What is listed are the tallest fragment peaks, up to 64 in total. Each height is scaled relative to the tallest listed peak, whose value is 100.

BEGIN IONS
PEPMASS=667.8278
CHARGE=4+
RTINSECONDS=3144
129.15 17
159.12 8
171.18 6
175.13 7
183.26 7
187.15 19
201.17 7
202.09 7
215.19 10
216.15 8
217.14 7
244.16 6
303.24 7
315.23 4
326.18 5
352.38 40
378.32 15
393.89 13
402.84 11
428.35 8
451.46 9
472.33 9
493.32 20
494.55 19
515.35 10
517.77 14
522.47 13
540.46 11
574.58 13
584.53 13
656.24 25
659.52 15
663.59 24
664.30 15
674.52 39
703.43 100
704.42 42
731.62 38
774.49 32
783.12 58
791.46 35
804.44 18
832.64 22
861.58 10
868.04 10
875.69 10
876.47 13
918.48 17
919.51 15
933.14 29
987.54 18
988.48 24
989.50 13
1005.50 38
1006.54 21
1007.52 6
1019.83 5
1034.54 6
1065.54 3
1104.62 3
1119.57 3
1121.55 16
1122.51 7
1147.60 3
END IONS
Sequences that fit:
#1 TRQEYLKDLAENCVSNTPIDSSGK: 99%
Formula: C111H182N32O42S; Mass error: +0.4 ppm; Bonds covered: 14 of 23; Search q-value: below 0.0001; Protein's organism: Mus musculus; Precursor neutral mass: 2667.282 Da; Order not fixed by the main ion series: T1-E4, Y5-L6, A10-E11, P18-I19, S21-K24
Peaks accounted for: 378.32 -> y4; 493.32 -> y5; 703.43 -> y7; 352.38 -> y7++; 804.44 -> y8; 402.84 -> y8++; 918.48 -> y9; 1005.50 -> y10; 1104.62 -> y11; 875.69 -> y17++; 515.35 -> b4; 791.46 -> b6; 1034.54 -> b8; 517.77 -> b8++; 1147.60 -> b9; 574.58 -> b9++; 674.52 -> b11++; 731.62 -> b12++; 783.12 -> b13++; 522.47 -> b13+++; 832.64 -> b14++; 584.53 -> b15+++; 933.14 -> b16++; 656.24 -> b17+++; 129.15 -> y1-H2O; 187.15 -> y2-NH3; 988.48 -> y10-NH3; 1119.57 -> a9; 663.59 -> p-H2O++++; 704.42 -> y7 iso1; 989.50 -> y10-NH3 iso1; 1006.54 -> y10 iso1

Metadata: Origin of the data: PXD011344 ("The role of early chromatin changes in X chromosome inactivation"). Sample species: Mus musculus. Sample conditions: strain: TX1072 female embryonic stem cell line or derived clone; material: embryonic stem cell nuclear extract; extract: anti-FLAG immunoprecipitation, on-bead digest. Protease used: trypsin. Mass spectrometer: Orbitrap Fusion. Fragmentation method: HCD. Fragments were measured at unit resolution, so match them within 0.5 m/z.